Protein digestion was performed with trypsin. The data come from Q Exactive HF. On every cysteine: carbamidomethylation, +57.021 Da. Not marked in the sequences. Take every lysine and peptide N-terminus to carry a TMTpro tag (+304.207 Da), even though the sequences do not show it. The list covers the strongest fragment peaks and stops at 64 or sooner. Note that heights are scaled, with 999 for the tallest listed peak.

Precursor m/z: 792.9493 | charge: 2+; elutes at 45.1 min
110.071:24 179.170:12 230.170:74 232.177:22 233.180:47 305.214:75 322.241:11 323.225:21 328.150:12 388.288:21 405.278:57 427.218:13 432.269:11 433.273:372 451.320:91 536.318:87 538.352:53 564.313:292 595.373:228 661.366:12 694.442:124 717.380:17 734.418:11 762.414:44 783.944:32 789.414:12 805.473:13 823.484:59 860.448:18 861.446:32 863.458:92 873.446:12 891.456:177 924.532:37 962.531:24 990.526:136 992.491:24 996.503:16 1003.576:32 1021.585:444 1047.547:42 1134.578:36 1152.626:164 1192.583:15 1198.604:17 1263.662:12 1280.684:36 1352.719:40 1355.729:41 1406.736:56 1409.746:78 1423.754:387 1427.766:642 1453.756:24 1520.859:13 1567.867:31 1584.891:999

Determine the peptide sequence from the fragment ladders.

With m/z 792.9493 and charge 2+, the precursor has a neutral mass of 1583.884 Da.

In the y series, reading runs from the C-terminus and begins at water plus a proton (19.018):
y1 451.320: +432.302 = K(+304.21)
y2 538.352: +87.032 = S
y3 595.373: +57.021 = G
y4 694.442: +99.069 = V
y5 823.484: +129.042 = E
y6 924.532: +101.048 = T
y7 1021.585: +97.053 = P
y8 1152.626: +131.041 = M
Delta mass, final y ion to intact peptide (MH+): 432.27 = Q with the terminal +304.21

b ions read from the N-terminal end; the starting point is a proton (1.007):
b1 433.273: +432.266 = Q with the terminal +304.21
b2 564.313: +131.040 = M
b3 661.366: +97.053 = P
b4 762.414: +101.048 = T
b5 891.456: +129.042 = E
b6 990.526: +99.070 = V
b7 1047.547: +57.021 = G
b8 1134.578: +87.031 = S
Whole peptide (MH+, less water) minus the last b ion: 432.30 = K(+304.21)

The peptide in the match is QMPTEVGSK, at 1583.884 Da by calculation.

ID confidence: 99%
What each peak is:
tag ion 305.21
internal-PTE 328.15
a1 405.28
internal-PTEV 427.22
b1 433.27
y1 451.32
a2 536.32
y2 538.35
b2 564.31
y3 595.37
b3 661.37
y4 694.44
a4 734.42
b4 762.41
precursor-H2O^2 783.94
y5-H2O 805.47
y5 823.48
a5 863.46
b5-H2O 873.45
b5 891.46
y6 924.53
a6 962.53
b6 990.53
y7-H2O 1003.58
y7 1021.59
b7 1047.55
b8 1134.58
y8 1152.63
precursor 1584.89